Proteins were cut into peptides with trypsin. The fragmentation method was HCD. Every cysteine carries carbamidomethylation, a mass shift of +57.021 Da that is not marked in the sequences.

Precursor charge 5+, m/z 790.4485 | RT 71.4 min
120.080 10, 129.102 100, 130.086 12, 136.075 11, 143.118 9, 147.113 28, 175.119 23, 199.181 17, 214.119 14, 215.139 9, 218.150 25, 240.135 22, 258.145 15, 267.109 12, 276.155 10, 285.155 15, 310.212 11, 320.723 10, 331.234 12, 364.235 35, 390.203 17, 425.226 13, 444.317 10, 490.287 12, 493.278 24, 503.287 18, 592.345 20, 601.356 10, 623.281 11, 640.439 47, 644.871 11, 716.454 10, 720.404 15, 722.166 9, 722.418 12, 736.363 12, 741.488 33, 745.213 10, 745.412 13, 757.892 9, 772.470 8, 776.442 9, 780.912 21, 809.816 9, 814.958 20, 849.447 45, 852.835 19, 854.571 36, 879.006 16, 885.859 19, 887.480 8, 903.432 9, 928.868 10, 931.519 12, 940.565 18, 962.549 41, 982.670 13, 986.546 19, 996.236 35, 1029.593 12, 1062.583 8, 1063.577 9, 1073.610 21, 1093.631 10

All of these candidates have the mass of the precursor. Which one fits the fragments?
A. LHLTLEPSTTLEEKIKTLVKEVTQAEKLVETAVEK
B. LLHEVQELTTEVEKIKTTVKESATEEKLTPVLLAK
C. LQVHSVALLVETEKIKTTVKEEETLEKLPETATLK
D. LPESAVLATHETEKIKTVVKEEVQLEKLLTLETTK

Answer: B, LLHEVQELTTEVEKIKTTVKESATEEKLTPVLLAK. The matched b and y ions number 3 for A, 25 for B, 1 for C and 2 for D.

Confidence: 99%
Peak labels: y_1 (147.113) | y_2 (218.150) | y_3 (331.234) | y_4 (444.317) | y_6 (640.439) | y_6²⁺ (320.723) | y_7 (741.488) | y_8 (854.571) | y_9 (982.670) | y_15²⁺ (814.958) | y_16²⁺ (879.006) | y_19²⁺ (1029.593) | y_20²⁺ (1093.631) | y_22³⁺ (809.816) | y_23³⁺ (852.835) | y_24³⁺ (885.859) | y_25³⁺ (928.868) | y_27³⁺ (996.236) | y_33⁵⁺ (745.213) | b_3 (364.235) | b_4 (493.278) | b_5 (592.345) | b_6 (720.404) | b_7 (849.447) | b_7²⁺ (425.226) | b_9 (1063.577) | y_1-H2O (129.102) | y_1-NH3 (130.086) | a_2 (199.181) | internal LT (215.139) | internal EK-H2O (240.135) | internal EK (258.145) | internal HE (267.109) | internal PVL (310.212) | y_33⁵⁺ M+1 (745.412)